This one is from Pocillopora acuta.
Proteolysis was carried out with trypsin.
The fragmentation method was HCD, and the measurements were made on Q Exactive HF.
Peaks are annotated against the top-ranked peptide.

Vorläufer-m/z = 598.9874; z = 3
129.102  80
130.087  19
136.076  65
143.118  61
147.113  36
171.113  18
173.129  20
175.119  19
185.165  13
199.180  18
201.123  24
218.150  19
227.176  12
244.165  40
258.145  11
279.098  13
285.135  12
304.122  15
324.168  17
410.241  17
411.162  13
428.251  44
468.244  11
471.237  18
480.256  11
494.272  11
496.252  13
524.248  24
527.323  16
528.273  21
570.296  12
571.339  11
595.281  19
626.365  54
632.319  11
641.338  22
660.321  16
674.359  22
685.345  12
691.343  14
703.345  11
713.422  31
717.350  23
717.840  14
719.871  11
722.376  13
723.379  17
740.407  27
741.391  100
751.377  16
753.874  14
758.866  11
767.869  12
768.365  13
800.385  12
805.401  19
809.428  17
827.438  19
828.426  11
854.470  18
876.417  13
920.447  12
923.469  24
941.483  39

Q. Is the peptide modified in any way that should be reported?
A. No modification to report.

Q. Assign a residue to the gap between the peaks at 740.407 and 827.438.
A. The spacing comes out at 87.031. That corresponds to serine (S), residue mass 87.032.

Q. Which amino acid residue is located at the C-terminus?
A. Lysine, K.

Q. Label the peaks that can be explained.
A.
y_1 +K 147.113
y_2 +A 218.150
y_6 626.365
y_7 +D 741.391
y_8 +I 854.470
y_10++ +SN 528.273
y_13++ +HFV 719.871
b_2 +GL 171.113
b_3 +S 258.145
b_5 +VH 494.272
b_6 +F 641.338
b_7 +V 740.407
b_8 +S 827.438
b_9 +N 941.483
b_9++ 471.237
y_1-H2O 129.102
y_1-NH3 130.087
y_2-NH3 201.123
y_7-H2O 723.379
b_8-H2O 809.428
b_9-H2O 923.469
a_2 143.118
internal HF 285.135
internal SVH 324.168
internal DGTH 411.162

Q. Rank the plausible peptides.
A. GLSVHFVSNIDGTHLAK
Conf.: confident, 99%
Close rivals: n/a